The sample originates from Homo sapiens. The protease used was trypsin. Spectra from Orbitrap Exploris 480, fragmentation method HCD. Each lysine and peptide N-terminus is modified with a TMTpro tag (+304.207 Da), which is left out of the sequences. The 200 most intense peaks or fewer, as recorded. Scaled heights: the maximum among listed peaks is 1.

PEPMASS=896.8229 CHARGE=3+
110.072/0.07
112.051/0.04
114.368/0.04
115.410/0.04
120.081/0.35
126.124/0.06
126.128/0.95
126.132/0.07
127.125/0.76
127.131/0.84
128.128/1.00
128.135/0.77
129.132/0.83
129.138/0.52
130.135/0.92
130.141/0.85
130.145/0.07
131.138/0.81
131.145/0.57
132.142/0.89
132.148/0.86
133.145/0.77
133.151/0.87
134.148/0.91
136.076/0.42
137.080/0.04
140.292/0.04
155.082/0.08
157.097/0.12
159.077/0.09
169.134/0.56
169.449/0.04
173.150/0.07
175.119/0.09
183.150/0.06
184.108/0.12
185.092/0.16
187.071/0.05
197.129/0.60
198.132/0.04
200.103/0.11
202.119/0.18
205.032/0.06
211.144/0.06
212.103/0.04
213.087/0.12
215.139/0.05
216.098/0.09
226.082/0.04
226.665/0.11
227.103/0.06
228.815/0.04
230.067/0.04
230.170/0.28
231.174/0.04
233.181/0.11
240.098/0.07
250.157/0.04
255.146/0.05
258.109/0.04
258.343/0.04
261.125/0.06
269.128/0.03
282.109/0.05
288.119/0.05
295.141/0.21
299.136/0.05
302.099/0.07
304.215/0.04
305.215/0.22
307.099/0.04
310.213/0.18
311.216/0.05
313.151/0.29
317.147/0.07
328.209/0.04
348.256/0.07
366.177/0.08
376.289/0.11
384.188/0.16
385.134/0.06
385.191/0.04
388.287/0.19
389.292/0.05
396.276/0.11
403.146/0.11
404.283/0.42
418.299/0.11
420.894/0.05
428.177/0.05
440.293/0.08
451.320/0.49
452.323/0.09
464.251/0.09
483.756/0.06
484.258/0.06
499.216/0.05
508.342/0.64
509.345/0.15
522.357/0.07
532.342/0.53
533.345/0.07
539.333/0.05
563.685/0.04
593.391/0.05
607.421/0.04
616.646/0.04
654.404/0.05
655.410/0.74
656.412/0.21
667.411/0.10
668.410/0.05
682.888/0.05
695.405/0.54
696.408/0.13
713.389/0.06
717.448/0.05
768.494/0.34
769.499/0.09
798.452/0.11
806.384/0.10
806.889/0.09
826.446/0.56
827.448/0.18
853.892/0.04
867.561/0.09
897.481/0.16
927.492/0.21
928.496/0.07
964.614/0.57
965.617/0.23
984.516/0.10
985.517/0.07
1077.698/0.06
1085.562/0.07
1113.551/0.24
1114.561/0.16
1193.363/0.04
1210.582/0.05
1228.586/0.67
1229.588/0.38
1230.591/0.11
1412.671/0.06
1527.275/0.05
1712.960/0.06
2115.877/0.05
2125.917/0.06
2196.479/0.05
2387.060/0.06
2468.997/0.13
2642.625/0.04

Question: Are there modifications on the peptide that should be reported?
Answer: No, nothing to report.

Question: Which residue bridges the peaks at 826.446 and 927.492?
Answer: That is a gap of 101.046, so it matches threonine (T) (residue mass 101.048).

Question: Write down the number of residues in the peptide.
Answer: Residue count: 19.

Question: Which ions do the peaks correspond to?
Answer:
mz,ion
120.08,imm F
126.12,tag reporter
126.13,tag reporter
126.13,tag reporter
127.13,tag reporter
127.13,tag reporter
128.13,tag reporter
128.14,tag reporter
129.13,tag reporter
129.14,tag reporter
130.14,tag reporter
130.14,tag reporter
130.15,tag reporter
131.14,tag reporter
131.15,tag reporter
132.14,tag reporter
132.15,tag reporter
133.15,tag reporter
133.15,tag reporter
134.15,tag reporter
136.08,imm Y
137.08,imm Y isotope
157.10,PS-CO internal
159.08,TG internal
169.13,PV-CO internal
183.15,LP-CO internal
185.09,PS internal
187.07,GE internal
197.13,PV internal
198.13,PV internal isotope
200.10,QA internal
211.14,LP internal
213.09,DP internal
216.10,SQ internal
288.12,TGE internal
295.14,PSQ-H2O internal
302.10,GED internal
305.22,cleaved tag
310.21,LPV internal
311.22,LPV internal isotope
313.15,PSQ internal
328.21,y3 2+
376.29,a1
384.19,PSQA internal
385.19,PSQA internal isotope
403.15,TGED internal
404.28,b1
428.18,DPSQ internal
451.32,y1
452.32,y1 isotope
508.34,y2
509.35,y2 isotope
532.34,b2
533.35,b2 isotope
655.41,y3
656.41,y3 isotope
667.41,a3
668.41,a3 isotope
695.41,b3
696.41,b3 isotope
768.49,y4
769.50,y4 isotope
798.45,a4
826.45,b4
827.45,b4 isotope
867.56,y5
927.49,b5
928.50,b5 isotope
964.61,y6
965.62,y6 isotope
984.52,b6
985.52,b6 isotope
1077.70,y7
1085.56,a7
1113.55,b7
1114.56,b7 isotope
1210.58,b8-H2O
1228.59,b8
1229.59,b8 isotope
1230.59,b8 2nd isotope
1412.67,b10

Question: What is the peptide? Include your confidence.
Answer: VQYMTGEDPSQALPVIFGK (prob. 99%)

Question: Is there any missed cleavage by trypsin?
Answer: No missed cleavages.

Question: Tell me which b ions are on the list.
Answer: b1, b2, b3, b4, b5, b6, b7, b8 and b10.

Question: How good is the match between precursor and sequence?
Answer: That is an error of -0.8 ppm, since the calculated m/z is 896.8236.